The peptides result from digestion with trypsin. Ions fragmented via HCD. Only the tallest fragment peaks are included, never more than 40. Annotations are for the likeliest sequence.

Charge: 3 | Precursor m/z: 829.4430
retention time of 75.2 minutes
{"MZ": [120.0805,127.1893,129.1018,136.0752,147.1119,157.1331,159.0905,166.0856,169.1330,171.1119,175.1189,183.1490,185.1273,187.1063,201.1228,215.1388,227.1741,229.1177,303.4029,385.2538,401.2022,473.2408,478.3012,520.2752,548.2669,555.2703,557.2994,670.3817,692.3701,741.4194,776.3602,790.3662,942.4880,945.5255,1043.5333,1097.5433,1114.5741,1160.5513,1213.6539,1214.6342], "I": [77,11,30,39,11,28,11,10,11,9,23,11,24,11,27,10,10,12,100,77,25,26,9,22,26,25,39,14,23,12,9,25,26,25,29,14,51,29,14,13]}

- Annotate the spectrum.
  120.0805: immonium F
157.1331: a2
171.1119: internal VA
175.1189: y1
185.1273: b2
201.1228: internal ID-28
215.1388: internal IT
229.1177: internal ID
385.2538: y3
401.2022: b4
520.2752: a5
548.2669: b5
557.2994: y5
670.3817: y6
741.4194: y7
942.4880: y9
1043.5333: y10
1097.5433: y11-17
1114.5741: y11
1160.5513: b12
1213.6539: y12

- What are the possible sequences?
  #1 AITDFIDGGGNVLVATNSAIGDPIR, probable

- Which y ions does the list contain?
  y1, y3, y5, y6, y7, y9, y10, y11 and y12.